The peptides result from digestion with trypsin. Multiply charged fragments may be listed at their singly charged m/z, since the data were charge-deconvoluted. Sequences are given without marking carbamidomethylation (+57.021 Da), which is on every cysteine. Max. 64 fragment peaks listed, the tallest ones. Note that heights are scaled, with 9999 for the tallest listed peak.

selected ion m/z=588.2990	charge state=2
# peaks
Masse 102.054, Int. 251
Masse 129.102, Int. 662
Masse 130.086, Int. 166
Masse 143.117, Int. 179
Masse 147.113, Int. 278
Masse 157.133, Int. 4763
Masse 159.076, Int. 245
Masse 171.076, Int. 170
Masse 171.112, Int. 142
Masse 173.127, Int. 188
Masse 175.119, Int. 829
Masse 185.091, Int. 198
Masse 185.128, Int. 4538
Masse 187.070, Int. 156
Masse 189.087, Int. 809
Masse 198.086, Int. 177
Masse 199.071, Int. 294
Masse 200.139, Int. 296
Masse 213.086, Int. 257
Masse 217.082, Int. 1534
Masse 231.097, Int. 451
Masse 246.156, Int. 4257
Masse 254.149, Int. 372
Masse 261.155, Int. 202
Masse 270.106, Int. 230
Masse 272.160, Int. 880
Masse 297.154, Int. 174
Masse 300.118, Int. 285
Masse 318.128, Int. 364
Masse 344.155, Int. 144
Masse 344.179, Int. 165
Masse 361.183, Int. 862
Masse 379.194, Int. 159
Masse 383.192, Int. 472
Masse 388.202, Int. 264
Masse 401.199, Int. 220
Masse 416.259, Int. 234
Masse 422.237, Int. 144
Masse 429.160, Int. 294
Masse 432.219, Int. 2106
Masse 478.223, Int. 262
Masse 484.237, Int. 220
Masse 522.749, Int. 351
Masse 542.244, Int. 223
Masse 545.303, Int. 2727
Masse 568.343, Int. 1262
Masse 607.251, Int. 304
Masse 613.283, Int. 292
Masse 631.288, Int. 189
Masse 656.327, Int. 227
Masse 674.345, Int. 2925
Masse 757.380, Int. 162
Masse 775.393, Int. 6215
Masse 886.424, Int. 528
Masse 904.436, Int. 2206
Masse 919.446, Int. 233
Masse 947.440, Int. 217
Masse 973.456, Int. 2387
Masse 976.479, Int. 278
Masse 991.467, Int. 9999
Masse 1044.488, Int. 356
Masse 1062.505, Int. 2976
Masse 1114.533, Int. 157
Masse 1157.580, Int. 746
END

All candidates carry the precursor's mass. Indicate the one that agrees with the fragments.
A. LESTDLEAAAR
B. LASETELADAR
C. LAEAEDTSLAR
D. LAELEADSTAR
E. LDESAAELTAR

(B)
Matched b and y fragment ions: 3 for A, 15 for B, 5 for C, 5 for D and 3 for E.

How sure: confident
Identified fragments: 102.054 Imm-E, 157.133 a2, 159.076 internal AS, 175.119 y1, 185.128 b2, 187.070 internal AD, 189.087 internal SE-CO, 199.071 internal SE-H2O, 213.086 internal ET-H2O, 217.082 internal SE, 231.097 internal ET, 246.156 y2, 254.149 b3-H2O, 272.160 b3, 300.118 internal SET-H2O, 318.128 internal SET, 344.155 y3-NH3, 344.179 internal TEL, 361.183 y3, 379.194 y7-H2O²⁺, 383.192 b4-H2O, 388.202 y7²⁺, 401.199 b4, 432.219 y4, 484.237 b5-H2O, 522.749 y10-H2O²⁺, 545.303 y5, 613.283 b6-H2O, 631.288 b6, 674.345 y6, 757.380 y7-H2O, 775.393 y7, 886.424 y8-H2O, 904.436 y8, 973.456 y9-H2O, 991.467 y9, 1044.488 y10-H2O, 1062.505 y10